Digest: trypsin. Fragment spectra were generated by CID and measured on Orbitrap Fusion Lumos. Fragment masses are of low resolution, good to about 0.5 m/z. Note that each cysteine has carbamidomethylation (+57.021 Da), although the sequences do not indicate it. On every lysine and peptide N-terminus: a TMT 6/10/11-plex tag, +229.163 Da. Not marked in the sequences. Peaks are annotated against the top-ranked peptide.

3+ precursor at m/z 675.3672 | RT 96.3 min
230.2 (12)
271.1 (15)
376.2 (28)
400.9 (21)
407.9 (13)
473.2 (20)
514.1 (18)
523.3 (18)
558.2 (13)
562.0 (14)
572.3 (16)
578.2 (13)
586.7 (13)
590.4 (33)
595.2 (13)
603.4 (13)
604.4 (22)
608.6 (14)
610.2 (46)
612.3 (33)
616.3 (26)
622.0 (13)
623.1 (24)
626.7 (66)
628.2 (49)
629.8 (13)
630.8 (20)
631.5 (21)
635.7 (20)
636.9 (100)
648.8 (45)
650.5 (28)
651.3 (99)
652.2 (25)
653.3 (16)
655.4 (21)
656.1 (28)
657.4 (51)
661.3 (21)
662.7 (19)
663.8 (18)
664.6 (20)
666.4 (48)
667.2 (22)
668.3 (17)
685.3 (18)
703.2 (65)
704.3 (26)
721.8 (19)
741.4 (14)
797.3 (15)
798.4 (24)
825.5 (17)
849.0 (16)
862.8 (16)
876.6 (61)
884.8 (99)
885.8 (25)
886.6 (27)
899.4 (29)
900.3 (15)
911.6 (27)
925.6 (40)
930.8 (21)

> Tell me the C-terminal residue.
Arginine (R).

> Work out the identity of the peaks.
y11++ (661.3); b4 (590.4); b5 (703.2); b7 (899.4); b15++ (925.6); y4-H2O (523.3); y5-H3PO4 (610.2); b4-H2O (572.3); b5-H2O (685.3); b15-H3PO4++ (876.6); b14-H3PO4++ or y15-H3PO4++ (798.4); b5 isotope (704.3); b7 isotope (900.3)

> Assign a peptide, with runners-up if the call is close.
TATSLPVVNFGS[+79.9663]PLRR [0.99]

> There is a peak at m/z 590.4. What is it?
That peak, m/z 590.4, is b4: the first 4 residues (TATS), charge 1+.

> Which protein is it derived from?
MAP7 domain-containing protein 2 (MAP7D2, Q96T17), residues 262 to 277.

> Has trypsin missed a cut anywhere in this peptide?
1, C-terminal to R15.